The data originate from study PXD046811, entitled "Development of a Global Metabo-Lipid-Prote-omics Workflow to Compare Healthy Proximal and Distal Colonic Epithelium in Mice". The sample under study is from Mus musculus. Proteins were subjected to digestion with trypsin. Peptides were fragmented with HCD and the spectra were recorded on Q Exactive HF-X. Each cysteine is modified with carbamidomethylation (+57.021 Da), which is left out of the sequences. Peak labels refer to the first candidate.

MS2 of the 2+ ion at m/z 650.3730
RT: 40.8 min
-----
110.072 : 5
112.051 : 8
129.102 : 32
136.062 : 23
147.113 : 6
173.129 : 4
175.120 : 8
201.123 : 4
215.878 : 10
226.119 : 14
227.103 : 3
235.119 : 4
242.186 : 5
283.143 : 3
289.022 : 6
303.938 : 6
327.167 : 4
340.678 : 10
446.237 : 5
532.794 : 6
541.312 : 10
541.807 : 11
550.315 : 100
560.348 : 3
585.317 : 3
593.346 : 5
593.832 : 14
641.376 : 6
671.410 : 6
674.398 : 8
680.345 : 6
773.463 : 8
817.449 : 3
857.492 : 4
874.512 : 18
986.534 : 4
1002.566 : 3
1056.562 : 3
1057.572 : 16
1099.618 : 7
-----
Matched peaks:
173.13 a2
175.12 y1
201.12 b2
226.12 internal PQ
327.17 internal PQT
541.31 y10-H2O++
541.81 y10-NH3++
550.32 y10++
560.35 y5
585.32 y11-NH3++
593.83 y11++
641.38 precursor-H2O++
674.40 y6
773.46 y7
857.49 y8-NH3
874.51 y8
1002.57 y9
1099.62 y10
Ranked matches:
- LSPQTVNSVAKR (confident, 99%)
PTMs: none | Elemental formula: C55H98N18O18 | Monoisotopic mass: 1298.7306 Da | Error: +0.6 ppm | Intensity explained: 57% | Bonds covered: 8 of 11 | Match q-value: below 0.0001 | From protein: Sorcin (Sri, Q6P069) | Location: 136-147 | Taxon: Mus musculus | Residues the ladder does not order: S8-K11